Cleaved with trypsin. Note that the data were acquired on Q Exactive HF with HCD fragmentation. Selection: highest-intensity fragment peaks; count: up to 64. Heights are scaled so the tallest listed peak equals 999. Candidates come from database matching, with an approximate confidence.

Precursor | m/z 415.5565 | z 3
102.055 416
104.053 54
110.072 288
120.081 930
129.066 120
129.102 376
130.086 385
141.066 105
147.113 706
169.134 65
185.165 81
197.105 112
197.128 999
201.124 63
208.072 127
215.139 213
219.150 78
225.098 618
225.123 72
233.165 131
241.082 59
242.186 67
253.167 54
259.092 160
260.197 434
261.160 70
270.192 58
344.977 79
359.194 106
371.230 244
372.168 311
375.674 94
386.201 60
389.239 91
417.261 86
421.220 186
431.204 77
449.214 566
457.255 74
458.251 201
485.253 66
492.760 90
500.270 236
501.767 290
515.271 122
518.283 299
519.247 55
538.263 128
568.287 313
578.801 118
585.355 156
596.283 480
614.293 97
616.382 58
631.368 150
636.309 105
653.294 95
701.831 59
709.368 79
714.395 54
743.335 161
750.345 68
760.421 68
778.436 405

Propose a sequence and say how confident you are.
ELSHFLEEIK
Estimated confidence: 99%

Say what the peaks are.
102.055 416 a1
104.053 54 n/a
110.072 288 H immonium
120.081 930 F immonium
129.066 120 n/a
129.102 376 y1-H2O
130.086 385 y1-NH3
141.066 105 n/a
147.113 706 y1
169.134 65 n/a
185.165 81 n/a
197.105 112 int(SH-CO)
197.128 999 n/a
201.124 63 int(LS)
208.072 127 n/a
215.139 213 a2
219.150 78 n/a
225.098 618 int(SH)
225.123 72 b2-H2O
233.165 131 int(FL-CO)
241.082 59 int(EE-H2O)
242.186 67 y2-H2O
253.167 54 n/a
259.092 160 int(EE)
260.197 434 y2
261.160 70 int(FL)
270.192 58 n/a
344.977 79 n/a
359.194 106 n/a
371.230 244 y3-H2O
372.168 311 int(SHF)
375.674 94 n/a
386.201 60 n/a
389.239 91 y3
417.261 86 n/a
421.220 186 n/a
431.204 77 n/a
449.214 566 b4-H2O
457.255 74 n/a
458.251 201 y7(2+)
485.253 66 int(LSHF)
492.760 90 y8-H2O(2+)
500.270 236 y4-H2O
501.767 290 y8(2+)
515.271 122 n/a
518.283 299 y4
519.247 55 int(FLEE)
538.263 128 n/a
568.287 313 n/a
578.801 118 n/a
585.355 156 n/a
596.283 480 b5-H2O
614.293 97 b5
616.382 58 n/a
631.368 150 y5
636.309 105 n/a
653.294 95 n/a
701.831 59 n/a
709.368 79 b6-H2O
714.395 54 n/a
743.335 161 n/a
750.345 68 n/a
760.421 68 y6-H2O
778.436 405 y6

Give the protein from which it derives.
Protein S100-B (S100b, P50114), residues 40 to 49.